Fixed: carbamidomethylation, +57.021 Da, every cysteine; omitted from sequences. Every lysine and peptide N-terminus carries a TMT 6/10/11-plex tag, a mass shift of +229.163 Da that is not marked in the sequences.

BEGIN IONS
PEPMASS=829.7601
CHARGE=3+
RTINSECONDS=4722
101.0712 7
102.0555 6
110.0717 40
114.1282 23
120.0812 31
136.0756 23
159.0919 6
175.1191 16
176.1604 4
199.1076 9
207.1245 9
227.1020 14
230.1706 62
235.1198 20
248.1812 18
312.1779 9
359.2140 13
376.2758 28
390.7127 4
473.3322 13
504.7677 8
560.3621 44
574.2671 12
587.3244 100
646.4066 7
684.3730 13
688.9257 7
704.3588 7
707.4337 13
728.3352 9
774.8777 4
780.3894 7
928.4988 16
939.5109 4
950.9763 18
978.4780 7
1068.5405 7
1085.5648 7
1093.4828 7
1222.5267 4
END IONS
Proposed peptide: EIDPPFPHQEEMTFPSK, probability 99%
PTMs: only the fixed ones; Monoisotopic mass: 2486.2557 Da; Mass error: +1.1 ppm; Intensity explained: 67%; Cleavages seen: 9 of 16; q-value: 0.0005; Protein's organism: Felis catus; Measured neutral mass: 2486.258 Da
Matched peaks: 376.2758 -> y1, 560.3621 -> y3, 707.4337 -> y4, 939.5109 -> y6, 1068.5405 -> y7, 780.3894 -> y11²⁺, 950.9763 -> y14²⁺, 359.2140 -> b1, 587.3244 -> b3, 684.3730 -> b4, 928.4988 -> b6, 774.8777 -> b11²⁺, 207.1245 -> internal PH-CO, 235.1198 -> internal PH, 101.0712 -> Q immonium, 102.0555 -> E immonium, 110.0717 -> H immonium, 120.0812 -> F immonium, 230.1706 -> cleaved tag

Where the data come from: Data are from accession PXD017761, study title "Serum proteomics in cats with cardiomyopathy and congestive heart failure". Origin (species): Felis catus. Sample details: material: serum. Proteolysis was carried out with trypsin. Recorded on Q Exactive.